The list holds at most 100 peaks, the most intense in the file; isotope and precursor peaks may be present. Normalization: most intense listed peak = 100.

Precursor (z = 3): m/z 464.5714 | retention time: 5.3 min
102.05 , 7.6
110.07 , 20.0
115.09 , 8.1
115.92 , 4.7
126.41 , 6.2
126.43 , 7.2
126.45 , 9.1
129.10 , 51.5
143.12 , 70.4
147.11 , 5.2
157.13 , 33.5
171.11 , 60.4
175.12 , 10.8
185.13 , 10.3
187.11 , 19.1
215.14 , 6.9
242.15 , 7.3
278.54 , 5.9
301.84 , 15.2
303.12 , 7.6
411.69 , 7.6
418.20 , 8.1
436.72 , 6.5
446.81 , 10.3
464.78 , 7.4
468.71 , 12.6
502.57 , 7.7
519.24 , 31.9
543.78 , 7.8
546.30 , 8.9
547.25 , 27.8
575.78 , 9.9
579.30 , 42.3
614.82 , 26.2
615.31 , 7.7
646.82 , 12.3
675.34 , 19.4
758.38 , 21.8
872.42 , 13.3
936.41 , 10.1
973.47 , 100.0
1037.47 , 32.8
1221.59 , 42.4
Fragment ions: 175.12 y1, 418.20 y3, 547.25 y4, 675.34 y5, 411.69 y6(2+), 468.71 y7(2+), 1037.47 y8, 519.24 y8(2+), 575.78 y9(2+), 1221.59 y10, 646.82 y11(2+), 171.11 b2, 242.15 b3, 758.38 y6-64, 436.72 y7-64(2+), 973.47 y8-64, 543.78 y9-64(2+), 614.82 y11-64(2+), 143.12 a2, 157.13 internal AI-28, 185.13 internal AI, 215.14 internal IT, 102.05 E immonium
Best candidate: VAAITNM(+15.99)KENER
Estimated probability: 0.99
Molecular formula: C56H98N18O21S; Protein: Structural maintenance of chromosomes protein (SMACR_01999, A0A8S8ZS30); Protein positions: 144-155; Order not fixed by the main ion series: N10-E11

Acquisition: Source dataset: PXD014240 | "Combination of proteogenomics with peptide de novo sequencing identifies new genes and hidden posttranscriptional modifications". The sample material stems from Sordaria macrospora. Recorded for this sample: strain: R19027 (wild type); genotype: wild type; genome: PRJNA391581; material: mycelium; time: 7 days; medium: BMM liquid medium; method: trypsin digestion, pH 8. The digestion used trypsin.